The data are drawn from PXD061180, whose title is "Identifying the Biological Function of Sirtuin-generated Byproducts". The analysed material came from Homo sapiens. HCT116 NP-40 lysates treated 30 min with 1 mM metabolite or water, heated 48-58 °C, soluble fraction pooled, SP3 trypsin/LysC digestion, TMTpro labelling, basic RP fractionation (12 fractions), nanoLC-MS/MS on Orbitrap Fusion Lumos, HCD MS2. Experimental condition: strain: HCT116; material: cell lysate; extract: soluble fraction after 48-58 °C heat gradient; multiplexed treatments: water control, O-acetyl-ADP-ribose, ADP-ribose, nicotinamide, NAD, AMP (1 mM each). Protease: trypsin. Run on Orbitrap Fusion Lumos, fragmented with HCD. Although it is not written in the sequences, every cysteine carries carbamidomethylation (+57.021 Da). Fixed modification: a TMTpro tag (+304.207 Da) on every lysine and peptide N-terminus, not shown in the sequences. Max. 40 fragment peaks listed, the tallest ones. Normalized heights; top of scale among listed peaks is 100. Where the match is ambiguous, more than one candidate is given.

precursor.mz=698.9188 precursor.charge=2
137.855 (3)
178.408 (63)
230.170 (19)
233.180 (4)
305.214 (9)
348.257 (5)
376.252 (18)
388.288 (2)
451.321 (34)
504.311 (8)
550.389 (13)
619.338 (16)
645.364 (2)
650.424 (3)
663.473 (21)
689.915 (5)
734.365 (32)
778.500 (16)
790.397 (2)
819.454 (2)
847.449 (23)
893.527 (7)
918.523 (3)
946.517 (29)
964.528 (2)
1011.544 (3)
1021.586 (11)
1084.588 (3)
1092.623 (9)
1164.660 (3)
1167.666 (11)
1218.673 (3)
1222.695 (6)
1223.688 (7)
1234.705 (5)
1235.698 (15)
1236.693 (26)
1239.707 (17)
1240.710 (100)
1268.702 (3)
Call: AQDDLVK
Confidence: firm, 99%
Also possible: none in contention
Modified residues: only the fixed ones | Monoisotopic mass: 1395.8219 Da | Intensity explained: 45% | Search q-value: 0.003 | Protein match: Ezrin (EZR, P15311) | Residues: 452-458 | Neutral mass: 1395.823 Da | Peptide ends: one end was not made by the enzyme
Fragment ions: 305.21 (intact tag); 348.26 (a1); 376.25 (b1); 451.32 (y1); 504.31 (b2); 550.39 (y2); 619.34 (b3); 663.47 (y3); 689.92 (p-H2O^2); 734.37 (b4); 778.50 (y4); 819.45 (a5); 847.45 (b5); 893.53 (y5); 918.52 (a6); 946.52 (b6); 1021.59 (y6)